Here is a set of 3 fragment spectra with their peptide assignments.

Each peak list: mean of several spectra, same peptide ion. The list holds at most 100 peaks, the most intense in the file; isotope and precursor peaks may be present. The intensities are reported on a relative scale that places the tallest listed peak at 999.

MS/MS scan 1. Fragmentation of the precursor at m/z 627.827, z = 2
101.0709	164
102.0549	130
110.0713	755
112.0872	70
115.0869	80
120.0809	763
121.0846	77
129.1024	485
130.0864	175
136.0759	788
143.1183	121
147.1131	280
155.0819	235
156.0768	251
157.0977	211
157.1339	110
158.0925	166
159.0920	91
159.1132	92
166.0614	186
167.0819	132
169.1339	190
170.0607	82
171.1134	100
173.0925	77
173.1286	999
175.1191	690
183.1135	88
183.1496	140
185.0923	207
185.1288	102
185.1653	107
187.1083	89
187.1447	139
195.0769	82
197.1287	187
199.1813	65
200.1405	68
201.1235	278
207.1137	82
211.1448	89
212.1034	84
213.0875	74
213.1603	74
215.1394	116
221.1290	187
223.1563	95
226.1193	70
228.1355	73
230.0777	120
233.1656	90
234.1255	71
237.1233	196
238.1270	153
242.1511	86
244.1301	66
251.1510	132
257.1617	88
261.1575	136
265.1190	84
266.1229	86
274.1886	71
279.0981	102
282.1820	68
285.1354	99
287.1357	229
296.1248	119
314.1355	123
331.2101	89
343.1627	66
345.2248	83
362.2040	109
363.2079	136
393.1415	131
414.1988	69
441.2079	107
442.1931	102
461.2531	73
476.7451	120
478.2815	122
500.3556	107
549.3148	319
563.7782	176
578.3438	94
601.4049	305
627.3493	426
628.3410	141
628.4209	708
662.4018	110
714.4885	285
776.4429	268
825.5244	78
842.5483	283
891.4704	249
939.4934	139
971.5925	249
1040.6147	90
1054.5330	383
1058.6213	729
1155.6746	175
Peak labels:
m/z 175.1191: y1+ +R
m/z 274.1886: y2+ +V
m/z 331.2101: y3+ +G
m/z 478.2815: y4+ +F
m/z 549.3148: y5+ +A
m/z 662.4018: y6+ +I
m/z 776.4429: y7+ +N
m/z 891.4704: y8+ +D
m/z 1054.5330: y9+ +Y
m/z 201.1235: b2+ +SI
m/z 158.0925: y1-NH3+
m/z 257.1617: y2-NH3+
m/z 461.2531: y4-NH3+
m/z 183.1135: b2-H2O+
m/z 173.1286: a2+
m/z 343.1627: int DNI
m/z 393.1415: int YDN
m/z 414.1988: int DNIA
m/z 112.0872: imm(R-NH3)
m/z 120.0809: imm(F)
m/z 136.0759: imm(Y)
m/z 121.0846: imm(F) M+1
Proposed peptide: SIYDNIAFGVR
Confidence: confident, 99%
Calculated mass: 1253.6404 Da
Residues whose order the peaks leave open: S1-I2

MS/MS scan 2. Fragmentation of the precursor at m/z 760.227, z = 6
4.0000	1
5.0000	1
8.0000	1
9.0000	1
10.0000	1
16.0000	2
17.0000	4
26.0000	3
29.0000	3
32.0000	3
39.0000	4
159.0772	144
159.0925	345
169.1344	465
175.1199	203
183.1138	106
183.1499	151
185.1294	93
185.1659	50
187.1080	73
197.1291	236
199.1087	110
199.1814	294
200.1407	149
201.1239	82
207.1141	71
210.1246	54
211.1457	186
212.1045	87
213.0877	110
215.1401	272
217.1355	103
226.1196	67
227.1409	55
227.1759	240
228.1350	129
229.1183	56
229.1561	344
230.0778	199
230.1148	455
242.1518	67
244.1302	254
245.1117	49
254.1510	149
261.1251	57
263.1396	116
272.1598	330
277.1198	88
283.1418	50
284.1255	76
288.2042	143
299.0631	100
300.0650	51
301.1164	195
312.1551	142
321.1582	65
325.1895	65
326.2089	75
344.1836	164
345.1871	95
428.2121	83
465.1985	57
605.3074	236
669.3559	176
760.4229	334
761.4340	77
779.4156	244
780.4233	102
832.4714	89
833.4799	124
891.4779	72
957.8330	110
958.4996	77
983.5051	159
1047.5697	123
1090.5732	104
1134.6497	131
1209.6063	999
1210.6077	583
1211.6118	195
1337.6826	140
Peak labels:
m/z 175.1199: y1+ +R
m/z 288.2042: y2+ +I
m/z 779.4156: y6+
m/z 983.5051: y8+ +GF
m/z 1209.6063: y10+ +PE
m/z 605.3074: y10++
m/z 1337.6826: y11+ +K
m/z 669.3559: y11++
m/z 1090.5732: y29+++
m/z 159.0772: b2+ +SA
m/z 272.1598: b3+ +L
m/z 254.1510: b3-H2O+
m/z 228.1350: int GAV
m/z 230.0778: int DGG
m/z 242.1518: int AVA
m/z 283.1418: int PGQ
m/z 284.1255: int PEG
m/z 301.1164: int DGGA
m/z 312.1551: int PVD
m/z 465.1985: int TSFE
m/z 159.0925: imm(W)
m/z 780.4233: y6+ M+1
m/z 1210.6077: y10+ M+1
m/z 1211.6118: y10+ M+2
Proposed peptide: SALITSFELEPVDGGAVAEYRPGQYLGVWLKPEGFPHQEIR
Confidence: fairly confident, 90%
Calculated mass: 4555.3176 Da
Residues whose order the peaks leave open: S1-A2, I4-V12, D13-L30, P32-E33, G34-F35, P36-E39

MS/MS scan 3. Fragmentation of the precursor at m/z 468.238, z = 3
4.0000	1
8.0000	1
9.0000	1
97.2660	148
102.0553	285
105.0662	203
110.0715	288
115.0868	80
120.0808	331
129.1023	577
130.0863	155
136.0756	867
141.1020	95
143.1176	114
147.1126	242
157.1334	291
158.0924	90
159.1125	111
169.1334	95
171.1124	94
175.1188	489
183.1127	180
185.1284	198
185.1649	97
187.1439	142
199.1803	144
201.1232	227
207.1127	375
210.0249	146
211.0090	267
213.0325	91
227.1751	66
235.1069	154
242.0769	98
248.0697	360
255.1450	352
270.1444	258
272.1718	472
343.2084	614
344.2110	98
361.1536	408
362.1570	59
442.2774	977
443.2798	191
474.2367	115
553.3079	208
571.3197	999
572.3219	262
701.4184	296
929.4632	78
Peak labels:
m/z 175.1188: y1+ +R
m/z 272.1718: y2+ +P
m/z 343.2084: y3+ +A
m/z 442.2774: y4+ +V
m/z 571.3197: y5+ +E
m/z 929.4632: y9+
m/z 248.0697: b2+ +SC[Carbamidomethyl]
m/z 361.1536: b3+ +L
m/z 474.2367: b4+ +L
m/z 158.0924: y1-NH3+
m/z 255.1450: y2-NH3+
m/z 553.3079: y5-H2O+
m/z 143.1176: int VA-CO
m/z 171.1124: int VA
m/z 199.1803: int LL-CO
m/z 227.1751: int LL
m/z 102.0553: imm(E)
m/z 344.2110: y3+ M+1
m/z 362.1570: b3+ M+1
m/z 443.2798: y4+ M+1
m/z 572.3219: y5+ M+1
Proposed peptide: SC[Carbamidomethyl]LLN[Deamidated]GSVEVAPR
Confidence: confident, 99%
Calculated mass: 1401.6922 Da
Residues whose order the peaks leave open: S1-C2, N5-V8

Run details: The biological source of the sample is Escherichia coli. The method of fragmentation was HCD.